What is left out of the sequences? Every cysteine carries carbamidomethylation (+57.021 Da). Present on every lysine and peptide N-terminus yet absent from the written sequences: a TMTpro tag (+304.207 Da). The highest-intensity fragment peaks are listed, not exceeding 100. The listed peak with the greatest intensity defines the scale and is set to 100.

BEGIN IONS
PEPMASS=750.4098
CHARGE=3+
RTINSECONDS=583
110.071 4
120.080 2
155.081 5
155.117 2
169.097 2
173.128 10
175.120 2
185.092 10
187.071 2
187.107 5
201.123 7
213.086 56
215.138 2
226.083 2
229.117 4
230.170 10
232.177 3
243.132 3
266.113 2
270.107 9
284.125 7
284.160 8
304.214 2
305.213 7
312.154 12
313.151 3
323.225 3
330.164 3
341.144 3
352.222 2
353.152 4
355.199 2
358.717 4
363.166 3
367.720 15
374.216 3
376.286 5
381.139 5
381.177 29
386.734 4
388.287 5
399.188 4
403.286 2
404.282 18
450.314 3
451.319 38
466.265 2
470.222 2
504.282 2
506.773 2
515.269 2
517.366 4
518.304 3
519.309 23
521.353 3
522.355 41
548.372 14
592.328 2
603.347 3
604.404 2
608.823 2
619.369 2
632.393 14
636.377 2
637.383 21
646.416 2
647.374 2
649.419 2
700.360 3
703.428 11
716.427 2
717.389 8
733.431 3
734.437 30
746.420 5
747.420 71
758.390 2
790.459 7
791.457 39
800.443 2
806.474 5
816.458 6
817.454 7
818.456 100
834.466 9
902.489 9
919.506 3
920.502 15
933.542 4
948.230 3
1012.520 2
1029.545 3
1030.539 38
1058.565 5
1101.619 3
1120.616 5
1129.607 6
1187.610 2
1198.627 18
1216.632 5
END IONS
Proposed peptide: VDIDAPDVSIEGPDAK
Assignment confidence: 99%
Alternative assignments: n/a
Formula: C86[13C]14H163N19[15N]4O34
Monoisotopic mass: 2248.2084 Da
Cleavages seen: 14 of 15
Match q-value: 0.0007
Source protein: Neuroblast differentiation-associated protein AHNAK (AHNAK, Q09666)
Annotated peaks:
155.08  internal GP
169.10  internal AP
173.13  internal SI-CO
185.09  internal PD-CO
187.07  internal DA
187.11  internal VS
201.12  internal SI
213.09  internal PD
215.14  internal IE-CO
229.12  internal DI
243.13  internal IE
270.11  internal GPD
284.13  internal DAP
305.21  intact tag
312.15  internal PDV
330.16  internal SIE
341.14  internal GPDA
358.72  y4-H2O++
367.72  y4++
376.29  a1
399.19  internal PDVS
404.28  b1
451.32  y1
519.31  b2
522.36  y2
604.40  a3
619.37  y3-H2O
632.39  b3
637.38  y3
716.43  y4-H2O
734.44  y4
747.42  b4
790.46  a5
791.46  y5
800.44  b5-H2O
818.46  b5
902.49  y6-H2O
920.50  y6
1012.52  b7-H2O
1030.54  b7
1120.62  y8
1129.61  b8
1198.63  b9-H2O
1216.63  b9
Likely interfering peptide: VLEGMVEENQVNVEVTR/3 at m/z 750.39, with y1 175.12, b2 517.37, y5 603.35, b4 703.43, y6 717.39, y7 816.46, b5 834.47, b6 933.54

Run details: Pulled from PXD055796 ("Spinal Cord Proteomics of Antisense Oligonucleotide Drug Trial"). The specimen is from Homo sapiens. Experimental condition: run type: fraction series; material: spinal cord tissue; extract: high-pH reversed-phase peptide fraction; fraction: 54. Protease used: trypsin. The instrument was Orbitrap Astral, and the fragmentation method was HCD.